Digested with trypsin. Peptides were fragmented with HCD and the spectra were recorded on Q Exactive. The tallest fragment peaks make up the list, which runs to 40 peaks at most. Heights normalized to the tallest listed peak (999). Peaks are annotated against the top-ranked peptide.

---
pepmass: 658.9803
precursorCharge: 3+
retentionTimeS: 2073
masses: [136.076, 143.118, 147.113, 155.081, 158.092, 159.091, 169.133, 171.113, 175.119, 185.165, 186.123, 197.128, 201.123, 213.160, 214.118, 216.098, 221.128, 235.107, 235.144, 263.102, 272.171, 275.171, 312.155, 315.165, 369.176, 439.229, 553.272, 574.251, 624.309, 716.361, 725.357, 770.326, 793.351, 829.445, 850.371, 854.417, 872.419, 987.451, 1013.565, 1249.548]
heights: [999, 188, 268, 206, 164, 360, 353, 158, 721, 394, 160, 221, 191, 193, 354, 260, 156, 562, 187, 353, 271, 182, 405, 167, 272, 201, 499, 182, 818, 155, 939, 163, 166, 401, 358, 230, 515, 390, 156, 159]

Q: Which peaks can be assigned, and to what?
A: y1 +R = 175.119; y3 +YT = 439.229; y4 +N = 553.272; y5 +A = 624.309; y6 +T = 725.357; y7 +F = 872.419; y8 +D = 987.451; y10 +DF = 1249.548; b2 +VN = 214.118; b3 +T = 315.165; y1-NH3 = 158.092; y7-H2O = 854.417; a2 = 186.123; internal GP = 155.081; internal PV-CO = 169.133; internal PV = 197.128; internal NT = 216.098; internal DF-CO = 235.107; internal DF = 263.102; internal PVD = 312.155; internal GPVD = 369.176; internal PVDFD = 574.251; imm(Y) = 136.076

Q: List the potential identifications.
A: VNTSAGPVDFDFTANYTR (secure)

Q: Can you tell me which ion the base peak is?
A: Peak at m/z 136.076, assigned imm(Y): the immonium ion of tyrosine.

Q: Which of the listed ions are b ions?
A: b2 and b3.